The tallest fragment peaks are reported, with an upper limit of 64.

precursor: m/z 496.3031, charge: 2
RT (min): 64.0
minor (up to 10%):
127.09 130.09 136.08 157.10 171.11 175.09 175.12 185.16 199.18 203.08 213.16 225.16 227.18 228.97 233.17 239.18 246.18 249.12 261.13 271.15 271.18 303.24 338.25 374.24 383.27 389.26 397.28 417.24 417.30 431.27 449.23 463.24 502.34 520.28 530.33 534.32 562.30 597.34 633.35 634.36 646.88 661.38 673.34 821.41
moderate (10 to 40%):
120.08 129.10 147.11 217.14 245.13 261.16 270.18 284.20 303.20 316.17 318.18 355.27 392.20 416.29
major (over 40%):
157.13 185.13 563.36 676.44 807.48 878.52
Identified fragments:
147.11	y1
246.18	y2
303.20	y3
416.29	y4
563.36	y5
676.44	y6
807.48	y7
878.52	y8
185.13	b2
316.17	b3
129.10	y1-18
130.09	y1-17
157.13	a2
157.10	internal GV
171.11	internal LG
175.09	internal AM-28
203.08	internal AM
217.14	internal ML-28
233.17	internal LF-28
245.13	internal ML
261.16	internal LF
270.18	internal LGV
318.18	internal FLG
374.24	internal LFL
392.20	internal MLF
431.27	internal LFLG
463.24	internal AMLF
120.08	Imm-F
Proposed sequence: LAMLFLGVK
ID confidence: high
Modified residues: none
Share of listed intensity explained: 79%
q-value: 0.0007
Order not fixed by the main ion series: none

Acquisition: Sample details: organism: Metallosphaera javensis and Candidatus Micrarchaeota ARM-1; material: whole cells; treatment: co-culture with symbiont ARM-1. Protease for the digest: trypsin. The measurements used Orbitrap Exploris 480 as the mass spectrometer and HCD for fragmentation.